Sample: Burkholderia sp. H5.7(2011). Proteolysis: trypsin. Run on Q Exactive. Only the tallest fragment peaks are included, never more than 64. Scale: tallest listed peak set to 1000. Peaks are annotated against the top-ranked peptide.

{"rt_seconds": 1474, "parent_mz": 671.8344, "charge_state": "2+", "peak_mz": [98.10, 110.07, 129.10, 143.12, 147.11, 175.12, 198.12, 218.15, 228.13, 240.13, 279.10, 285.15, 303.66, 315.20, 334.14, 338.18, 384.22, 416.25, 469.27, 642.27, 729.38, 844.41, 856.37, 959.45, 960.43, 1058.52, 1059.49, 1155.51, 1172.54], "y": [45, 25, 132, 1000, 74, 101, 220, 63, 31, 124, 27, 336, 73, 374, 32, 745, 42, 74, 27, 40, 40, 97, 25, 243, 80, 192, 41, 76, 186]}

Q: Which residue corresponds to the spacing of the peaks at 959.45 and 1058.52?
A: Spacing 99.07 -> valine (V), residue mass 99.07.

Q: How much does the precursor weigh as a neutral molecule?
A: The m/z less the proton mass (1.00728), all multiplied by 2, is 1341.654 Da.

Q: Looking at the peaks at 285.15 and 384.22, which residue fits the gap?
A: The match is valine (V): gap 99.07, residue mass 99.07.

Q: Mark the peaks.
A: y_1-H2O 129.10, a_1 143.12, y_1 147.11, y_2 218.15, b_2 285.15, y_3 315.20, b_3 384.22, y_4 416.25, y_5-H2O 469.27, y_7 729.38, y_8 844.41, b_7 856.37, y_9 959.45, y_10 1058.52, y_11-NH3 1155.51, y_11 1172.54

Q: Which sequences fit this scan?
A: [Carbamidomethyl]-INVDDNQATPAK, probability 85%; alternatively something unlisted, probability 15%

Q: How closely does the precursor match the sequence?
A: Calculated m/z 671.8335 implies an error of +1.3 ppm.

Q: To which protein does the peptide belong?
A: Thioredoxin (BGV66_23190, A0A106WB74, Burkholderia ubonensis), residues 59 to 70.